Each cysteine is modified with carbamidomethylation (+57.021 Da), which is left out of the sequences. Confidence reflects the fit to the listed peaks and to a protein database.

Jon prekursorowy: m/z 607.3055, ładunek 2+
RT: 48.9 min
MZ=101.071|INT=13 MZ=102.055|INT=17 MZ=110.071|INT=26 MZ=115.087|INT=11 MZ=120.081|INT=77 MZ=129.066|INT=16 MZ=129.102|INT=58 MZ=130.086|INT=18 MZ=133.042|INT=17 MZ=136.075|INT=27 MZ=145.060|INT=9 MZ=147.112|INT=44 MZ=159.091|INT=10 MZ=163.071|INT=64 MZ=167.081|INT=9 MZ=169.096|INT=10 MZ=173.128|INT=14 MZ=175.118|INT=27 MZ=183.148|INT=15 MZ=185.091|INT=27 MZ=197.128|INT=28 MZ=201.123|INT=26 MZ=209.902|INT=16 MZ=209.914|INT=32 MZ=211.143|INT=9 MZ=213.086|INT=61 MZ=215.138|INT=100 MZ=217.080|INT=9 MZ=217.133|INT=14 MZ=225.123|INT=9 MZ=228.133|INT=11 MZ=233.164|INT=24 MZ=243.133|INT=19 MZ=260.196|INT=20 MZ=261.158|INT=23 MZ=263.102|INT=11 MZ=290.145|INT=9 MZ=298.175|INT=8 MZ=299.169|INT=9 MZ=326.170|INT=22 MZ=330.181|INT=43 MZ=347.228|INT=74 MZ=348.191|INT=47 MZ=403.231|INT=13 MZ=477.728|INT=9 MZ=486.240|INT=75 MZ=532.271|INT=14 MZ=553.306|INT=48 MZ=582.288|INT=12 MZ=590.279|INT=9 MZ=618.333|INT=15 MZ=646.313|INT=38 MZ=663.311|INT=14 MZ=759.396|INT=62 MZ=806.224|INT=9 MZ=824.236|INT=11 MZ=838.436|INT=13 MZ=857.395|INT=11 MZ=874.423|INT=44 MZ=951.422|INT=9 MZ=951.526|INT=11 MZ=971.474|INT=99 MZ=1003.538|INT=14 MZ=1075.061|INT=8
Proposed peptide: EIPDLNELDR, 99%
Molecular formula: C51H84N14O20 | Precursor mass error: -1.8 ppm | Share of listed intensity explained: 34% | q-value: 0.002 | Protein: Glutamic acid-rich protein-like (LOC116293607, A0A6P8HPD5) | Neutral mass: 1212.596 Da | Cleavage: one end was not made by the enzyme
Peaks accounted for: a1 at 102.055 | y1 at 175.118 | a2 at 215.138 | b2-H2O at 225.123 | b2 at 243.133 | y2 at 290.145 | IPD internal at 326.170 | y3 at 403.231 | y8-NH3++ at 477.728 | y8++ at 486.240 | y4 at 532.271 | y5 at 646.313 | y6 at 759.396 | y7-NH3 at 857.395 | y7 at 874.423 | y8 at 971.474

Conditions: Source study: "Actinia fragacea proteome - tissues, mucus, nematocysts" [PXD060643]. The sample derives from Actinia fragacea. The sample: extract: SDT buffer protein extract, trypsin digest. The digesting enzyme was trypsin. The instrument was Q Exactive HF, and the fragmentation method was HCD.